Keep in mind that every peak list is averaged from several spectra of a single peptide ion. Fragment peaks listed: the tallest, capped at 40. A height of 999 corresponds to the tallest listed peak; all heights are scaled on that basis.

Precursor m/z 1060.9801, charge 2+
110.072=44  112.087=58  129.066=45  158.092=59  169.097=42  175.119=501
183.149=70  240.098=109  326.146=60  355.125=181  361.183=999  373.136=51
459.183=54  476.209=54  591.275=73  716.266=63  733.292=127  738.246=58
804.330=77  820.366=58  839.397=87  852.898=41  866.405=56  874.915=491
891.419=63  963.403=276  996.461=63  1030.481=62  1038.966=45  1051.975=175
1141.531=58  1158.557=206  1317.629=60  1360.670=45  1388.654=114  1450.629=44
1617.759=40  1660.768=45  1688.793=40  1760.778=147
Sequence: EQDAPITADQLLAPC[Carbamidomethyl]DGER and a sodium ion in place of a proton (+21.982 Da), position not fixed by the fragments (very likely, 90%)
Protein match: Malate synthase A (aceB, P08997)
Interpreted peaks:
175.119 y1
361.183 y3
476.209 y4
733.292 y6
804.330 y7
1158.557 y10
996.461 y18²⁺
963.403 b9
1317.629 b12
1388.654 b13
1760.778 b16
158.092 y1-NH3
459.183 y4-NH3
716.266 y6-NH3
1141.531 y10-NH3
240.098 b2-H2O
1360.670 a13
1051.975 precursor-H2O²⁺
169.097 AP internal
112.087 Imm-R-NH3

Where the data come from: Sample organism: Escherichia coli. Which fragmentation method? HCD.